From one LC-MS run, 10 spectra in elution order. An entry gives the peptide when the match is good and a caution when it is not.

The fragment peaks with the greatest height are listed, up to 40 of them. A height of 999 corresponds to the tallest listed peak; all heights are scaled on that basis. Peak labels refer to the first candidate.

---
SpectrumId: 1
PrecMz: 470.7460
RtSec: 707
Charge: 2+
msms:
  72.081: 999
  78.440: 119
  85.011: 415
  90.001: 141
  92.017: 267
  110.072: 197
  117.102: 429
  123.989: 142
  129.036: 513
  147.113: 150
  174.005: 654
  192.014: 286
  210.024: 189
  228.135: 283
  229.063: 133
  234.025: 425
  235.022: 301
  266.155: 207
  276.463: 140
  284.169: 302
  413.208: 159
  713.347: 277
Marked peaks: [(147.113, "y1"), (284.169, "y2"), (413.208, "y3"), (713.347, "y6"), (228.135, "b2"), (72.081, "immonium V"), (110.072, "immonium H")]
Leading candidate: VQAQTEHK
Estimated probability: 0.95
Other candidates: -
Cleavages seen: 4 of 7
Neutral mass: 939.477 Da

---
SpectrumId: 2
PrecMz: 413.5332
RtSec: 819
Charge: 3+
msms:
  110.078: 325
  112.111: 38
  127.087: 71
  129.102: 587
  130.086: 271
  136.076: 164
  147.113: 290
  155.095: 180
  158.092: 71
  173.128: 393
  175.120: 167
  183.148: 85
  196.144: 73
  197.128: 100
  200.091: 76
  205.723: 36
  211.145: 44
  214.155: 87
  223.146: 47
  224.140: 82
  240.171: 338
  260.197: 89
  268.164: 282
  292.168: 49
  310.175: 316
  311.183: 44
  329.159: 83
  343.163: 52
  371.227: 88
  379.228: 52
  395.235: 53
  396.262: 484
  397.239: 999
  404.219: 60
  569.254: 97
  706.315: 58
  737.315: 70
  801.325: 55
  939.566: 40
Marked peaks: [(147.113, "y1"), (310.175, "y2"), (569.254, "y5"), (706.315, "y6"), (129.102, "y1-H2O"), (130.086, "y1-NH3"), (292.168, "y2-H2O"), (136.076, "immonium Y")]
Leading candidate: KASM[+15.9949]VHSGDYK
Estimated probability: 0.90
Other candidates: -
Cleavages seen: 4 of 10
Neutral mass: 1237.578 Da

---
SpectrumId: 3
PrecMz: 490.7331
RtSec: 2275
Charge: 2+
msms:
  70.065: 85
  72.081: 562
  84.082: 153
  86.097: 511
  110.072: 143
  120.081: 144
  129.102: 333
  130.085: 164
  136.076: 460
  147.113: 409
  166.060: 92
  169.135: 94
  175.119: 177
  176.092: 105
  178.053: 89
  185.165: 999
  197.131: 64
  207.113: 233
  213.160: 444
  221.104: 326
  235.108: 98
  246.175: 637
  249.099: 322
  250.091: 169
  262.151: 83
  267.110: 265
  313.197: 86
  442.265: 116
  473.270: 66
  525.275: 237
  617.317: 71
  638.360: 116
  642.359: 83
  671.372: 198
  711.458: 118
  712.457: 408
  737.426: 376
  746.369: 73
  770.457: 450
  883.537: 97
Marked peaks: [(175.119, "y1"), (617.317, "y5"), (746.369, "y6"), (235.108, "b2"), (207.113, "a2"), (136.076, "immonium Y")]
Leading candidate: YAEAQGWR
Estimated probability: 0.90
Other candidates: -
Cleavages seen: 3 of 7
Neutral mass: 979.452 Da

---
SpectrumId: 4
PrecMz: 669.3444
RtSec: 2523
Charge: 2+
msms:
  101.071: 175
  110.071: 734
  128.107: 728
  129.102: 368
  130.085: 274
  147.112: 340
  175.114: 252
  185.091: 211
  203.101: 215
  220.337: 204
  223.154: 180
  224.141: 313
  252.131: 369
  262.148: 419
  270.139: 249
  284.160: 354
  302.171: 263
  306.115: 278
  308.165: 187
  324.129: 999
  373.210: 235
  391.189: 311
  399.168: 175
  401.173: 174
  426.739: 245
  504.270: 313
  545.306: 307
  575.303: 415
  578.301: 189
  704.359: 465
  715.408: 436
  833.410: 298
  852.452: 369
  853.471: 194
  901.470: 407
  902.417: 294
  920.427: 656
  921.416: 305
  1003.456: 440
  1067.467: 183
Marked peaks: [(147.112, "y1"), (901.470, "y10"), (324.129, "b3"), (129.102, "y1-H2O"), (130.085, "y1-NH3"), (306.115, "b3-H2O"), (373.210, "b8-H2O++"), (110.071, "immonium H")]
Leading candidate: GEHIGLVGANGEGK
Estimated probability: 0.60
Other candidates: -
Neutral mass: 1336.674 Da

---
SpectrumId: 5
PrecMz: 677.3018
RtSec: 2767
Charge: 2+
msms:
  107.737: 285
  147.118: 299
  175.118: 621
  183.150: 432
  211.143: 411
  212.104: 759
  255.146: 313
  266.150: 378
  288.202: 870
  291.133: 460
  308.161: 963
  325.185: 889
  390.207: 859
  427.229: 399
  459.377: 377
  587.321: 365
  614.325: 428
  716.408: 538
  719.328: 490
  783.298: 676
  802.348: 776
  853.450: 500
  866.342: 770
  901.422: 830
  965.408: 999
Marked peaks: [(175.118, "y1"), (390.207, "y4"), (212.104, "b2"), (325.185, "b3"), (866.342, "y8-CH4SO"), (965.408, "y9-CH4SO"), (308.161, "b3-NH3")]
Leading candidate: NPIVM[+15.9949]M[+15.9949]MDSGAR
Estimated probability: 0.45
Other candidates: NPIVM[+15.9949]MM[+15.9949]DSGAR (prob. 0.45)
The site of the modification is ambiguous.
Neutral mass: 1352.589 Da

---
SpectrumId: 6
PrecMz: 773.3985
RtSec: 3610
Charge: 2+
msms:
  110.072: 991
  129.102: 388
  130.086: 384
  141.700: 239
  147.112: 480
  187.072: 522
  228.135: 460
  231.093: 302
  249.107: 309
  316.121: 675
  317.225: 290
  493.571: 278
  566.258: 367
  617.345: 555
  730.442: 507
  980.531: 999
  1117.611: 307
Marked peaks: [(147.112, "y1"), (730.442, "y7"), (980.531, "y9"), (1117.611, "y10"), (187.072, "b2"), (566.258, "b5"), (129.102, "y1-H2O"), (130.086, "y1-NH3"), (110.072, "immonium H")]
Leading candidate: ADELHSYLTAQGLK
Estimated probability: 0.90
Other candidates: -
Cleavages seen: 5 of 13
Neutral mass: 1544.782 Da

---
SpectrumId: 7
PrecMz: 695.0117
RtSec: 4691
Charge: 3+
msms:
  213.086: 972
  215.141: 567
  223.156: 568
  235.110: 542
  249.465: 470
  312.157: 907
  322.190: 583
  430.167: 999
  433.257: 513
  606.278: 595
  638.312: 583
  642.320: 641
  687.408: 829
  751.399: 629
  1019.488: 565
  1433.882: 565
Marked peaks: [(638.312, "y5"), (751.399, "y6"), (430.167, "b3"), (642.320, "b5"), (1019.488, "b8")]
Leading candidate: YEHLVTEFNQALSEM[+15.9949]KK
Estimated probability: 0.90
Other candidates: -
Cleavages seen: 5 of 16
Neutral mass: 2082.013 Da

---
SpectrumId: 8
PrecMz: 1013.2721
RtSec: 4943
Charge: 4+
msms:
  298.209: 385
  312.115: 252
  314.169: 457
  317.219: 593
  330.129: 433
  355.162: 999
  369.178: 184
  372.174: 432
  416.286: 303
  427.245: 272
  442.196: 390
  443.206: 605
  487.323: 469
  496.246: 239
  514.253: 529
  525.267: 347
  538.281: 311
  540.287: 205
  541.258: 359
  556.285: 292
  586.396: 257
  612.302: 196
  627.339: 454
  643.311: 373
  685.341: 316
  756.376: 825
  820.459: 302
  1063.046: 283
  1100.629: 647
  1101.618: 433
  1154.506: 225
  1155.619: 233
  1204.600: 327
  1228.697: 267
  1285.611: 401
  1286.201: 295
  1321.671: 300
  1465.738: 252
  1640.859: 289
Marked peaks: [(317.219, "y3"), (416.286, "y4"), (487.323, "y5"), (586.396, "y6"), (1100.629, "y12"), (820.459, "y17++"), (298.209, "b3"), (627.339, "b6"), (756.376, "b7"), (538.281, "b5-H2O"), (314.169, "internal ALE"), (330.129, "internal EEA"), (355.162, "internal PEQ"), (372.174, "internal LEE"), (442.196, "internal SPEQ"), (525.267, "internal PEQVA")]
Leading candidate: LALEEAEISPEQVAYVNAHGTSTPANEKGESGAIVAVLGK
Estimated probability: 0.60
Other candidates: -
Neutral mass: 4049.059 Da

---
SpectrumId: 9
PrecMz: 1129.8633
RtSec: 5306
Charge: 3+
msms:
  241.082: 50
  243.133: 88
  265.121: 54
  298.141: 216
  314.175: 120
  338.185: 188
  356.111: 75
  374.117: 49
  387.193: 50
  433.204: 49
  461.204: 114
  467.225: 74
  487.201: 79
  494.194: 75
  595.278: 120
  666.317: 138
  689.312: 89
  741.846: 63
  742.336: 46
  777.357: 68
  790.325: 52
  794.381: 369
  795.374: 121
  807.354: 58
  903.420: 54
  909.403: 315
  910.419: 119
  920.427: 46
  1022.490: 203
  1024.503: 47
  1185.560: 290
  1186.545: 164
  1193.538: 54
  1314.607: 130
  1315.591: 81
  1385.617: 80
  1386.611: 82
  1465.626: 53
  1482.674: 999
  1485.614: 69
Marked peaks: [(338.185, "y2"), (467.225, "y3"), (595.278, "y4"), (298.141, "y4++"), (666.317, "y5"), (794.381, "y6"), (909.403, "y7"), (1022.490, "y8"), (1185.560, "y9"), (1314.607, "y10"), (1385.617, "y11"), (1482.674, "y12"), (741.846, "y12++"), (314.175, "b3"), (807.354, "b7"), (920.427, "b8"), (1193.538, "b11"), (777.357, "y6-NH3"), (790.325, "b7-NH3"), (903.420, "b8-NH3"), (243.133, "internal EI"), (265.121, "internal YT"), (356.111, "internal EED-H2O"), (374.117, "internal EED"), (461.204, "internal PAEY"), (487.201, "internal LEED"), (689.312, "internal PAEYLD"), (1386.611, "y11 M+1")]
Leading candidate: AEIYTNDLGTDILEEDIPAEYLDQAQEYR
Estimated probability: 0.99
Other candidates: -
Cleavages seen: 15 of 28
Neutral mass: 3386.568 Da

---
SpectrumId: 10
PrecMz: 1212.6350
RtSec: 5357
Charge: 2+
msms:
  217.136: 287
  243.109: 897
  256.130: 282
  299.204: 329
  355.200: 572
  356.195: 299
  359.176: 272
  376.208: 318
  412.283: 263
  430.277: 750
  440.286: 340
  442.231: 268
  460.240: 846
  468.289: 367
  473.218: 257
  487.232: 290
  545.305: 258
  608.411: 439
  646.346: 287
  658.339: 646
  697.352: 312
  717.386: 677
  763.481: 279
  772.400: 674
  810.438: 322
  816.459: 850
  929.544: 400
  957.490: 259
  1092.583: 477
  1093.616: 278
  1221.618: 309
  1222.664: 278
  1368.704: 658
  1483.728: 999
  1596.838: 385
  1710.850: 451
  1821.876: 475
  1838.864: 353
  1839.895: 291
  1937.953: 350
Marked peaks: [(460.240, "y4"), (658.339, "y6"), (468.289, "b5"), (810.438, "b8"), (442.231, "y4-H2O"), (1596.838, "y15-H2O"), (440.286, "a5")]
Leading candidate: IPSAVLNDVIM[+15.9949]DAIAINPTPTDK
Estimated probability: 0.60
Other candidates: -
Neutral mass: 2423.255 Da

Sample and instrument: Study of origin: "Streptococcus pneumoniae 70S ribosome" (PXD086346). This sample is of Streptococcus pneumoniae TIGR4 origin. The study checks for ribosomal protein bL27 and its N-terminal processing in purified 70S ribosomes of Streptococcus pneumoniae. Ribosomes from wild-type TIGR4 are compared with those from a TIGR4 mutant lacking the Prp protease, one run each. Peptides were produced with trypsin as the protease. Spectra from Q Exactive HF.